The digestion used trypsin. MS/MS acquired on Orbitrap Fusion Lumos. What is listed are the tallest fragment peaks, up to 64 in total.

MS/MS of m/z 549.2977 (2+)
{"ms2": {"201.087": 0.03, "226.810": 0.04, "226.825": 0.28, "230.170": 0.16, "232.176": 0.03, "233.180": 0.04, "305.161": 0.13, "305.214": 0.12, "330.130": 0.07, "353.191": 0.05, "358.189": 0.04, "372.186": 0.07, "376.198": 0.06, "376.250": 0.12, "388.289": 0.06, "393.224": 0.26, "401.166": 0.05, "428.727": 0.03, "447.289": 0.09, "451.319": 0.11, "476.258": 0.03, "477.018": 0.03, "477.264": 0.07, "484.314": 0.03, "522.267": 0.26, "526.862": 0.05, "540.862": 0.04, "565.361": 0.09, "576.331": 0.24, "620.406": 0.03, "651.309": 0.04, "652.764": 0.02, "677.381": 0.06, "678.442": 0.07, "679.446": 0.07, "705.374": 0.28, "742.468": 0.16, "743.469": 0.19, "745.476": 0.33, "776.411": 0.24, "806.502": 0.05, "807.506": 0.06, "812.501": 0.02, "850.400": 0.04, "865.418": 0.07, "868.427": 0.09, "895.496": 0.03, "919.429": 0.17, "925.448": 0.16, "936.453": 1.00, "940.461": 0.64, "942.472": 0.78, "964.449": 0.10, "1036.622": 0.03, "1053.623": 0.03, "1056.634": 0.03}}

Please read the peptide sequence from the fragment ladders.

The neutral mass calculated from the precursor m/z 549.2977 and charge 2+ is 1096.581 Da.

y ladder (C-terminus first), start = water + proton (19.018):
y 393.224: +374.206 = an unresolved gap
y 522.267: +129.043 = E
y 651.309: +129.042 = E
Final y -> MH+: 446.28 = perhaps A + A, after taking off the terminal +304.21

b series from the N-terminal end, starting value H+ (1.007):
b1 376.250: +375.243 = A with the terminal +304.21
b2 447.289: +71.039 = A
b3 576.331: +129.042 = E
b4 705.374: +129.043 = E
b5 776.411: +71.037 = A
Last b ion to whole peptide (MH+, less water): 303.17 = a gap that may be F + R (this step gives no order)

Reading, N- to C-terminus: [+304.2071]-AAEEA<303.17> (unresolved stretches are given as masses).

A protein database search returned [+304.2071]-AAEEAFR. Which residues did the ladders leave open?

FR weighs 303.170, for the gap of 303.17.
Calculated mass 1096.584 Da; observed 1096.581 Da.

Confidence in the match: 0.99
Ions assigned: {"305.161": "y2-NH3", "305.214": "tag ion", "330.130": "internal AEE", "376.198": "y3-NH3", "376.250": "b1", "393.224": "y3", "401.166": "internal AEEA", "447.289": "b2", "522.267": "y4", "576.331": "b3", "651.309": "y5", "677.381": "a4", "705.374": "b4", "776.411": "b5"}